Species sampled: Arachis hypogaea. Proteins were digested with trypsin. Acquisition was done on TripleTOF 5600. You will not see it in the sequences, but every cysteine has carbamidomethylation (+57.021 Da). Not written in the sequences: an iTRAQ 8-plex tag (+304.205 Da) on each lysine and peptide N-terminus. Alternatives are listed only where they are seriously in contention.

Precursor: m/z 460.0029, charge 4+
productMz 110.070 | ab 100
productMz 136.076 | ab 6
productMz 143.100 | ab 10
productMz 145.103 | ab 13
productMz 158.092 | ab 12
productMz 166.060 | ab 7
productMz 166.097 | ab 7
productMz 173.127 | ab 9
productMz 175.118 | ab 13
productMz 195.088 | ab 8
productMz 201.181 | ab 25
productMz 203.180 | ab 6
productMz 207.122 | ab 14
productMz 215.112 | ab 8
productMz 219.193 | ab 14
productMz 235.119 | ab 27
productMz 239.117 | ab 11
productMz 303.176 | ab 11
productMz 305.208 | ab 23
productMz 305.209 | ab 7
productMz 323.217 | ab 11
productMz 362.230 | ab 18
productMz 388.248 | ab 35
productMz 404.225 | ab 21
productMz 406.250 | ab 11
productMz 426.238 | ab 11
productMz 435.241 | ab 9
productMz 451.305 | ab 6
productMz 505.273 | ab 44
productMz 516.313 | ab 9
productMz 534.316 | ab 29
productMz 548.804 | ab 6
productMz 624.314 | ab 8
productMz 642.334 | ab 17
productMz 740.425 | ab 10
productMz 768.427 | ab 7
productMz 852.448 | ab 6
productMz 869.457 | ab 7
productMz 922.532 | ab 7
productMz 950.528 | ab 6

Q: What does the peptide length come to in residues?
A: 14 residues.

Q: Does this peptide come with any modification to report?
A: The answer is no.

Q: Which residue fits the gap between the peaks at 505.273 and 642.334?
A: The residue matching the gap of 137.061 is histidine (H), residue mass 137.059.

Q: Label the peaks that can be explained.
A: 175.118: y1 +R, 303.176: y3 +AG, 404.225: y4 +T, 505.273: y5 +T, 642.334: y6 +H, 869.457: y8 +QV, 534.316: b2 +TQ, 768.427: b4 +PH, 435.241: b5^2 +T, 548.804: b7^2 +VQ, 158.092: y1-NH3, 215.112: y2-NH3, 624.314: y6-H2O, 852.448: b5-NH3, 426.238: b5-H2O^2, 950.528: b6-H2O, 207.122: PH-CO internal, 235.119: PH internal, 110.070: imm(H), 305.209: tag ion

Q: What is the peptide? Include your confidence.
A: TQPHTVQVHTTAGR - 99%

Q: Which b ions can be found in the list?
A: b2, b4, b5 and b7.

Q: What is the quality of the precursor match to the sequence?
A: Theoretical m/z 460.0050; mass error -4.6 ppm.

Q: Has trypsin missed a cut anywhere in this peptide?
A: There are none.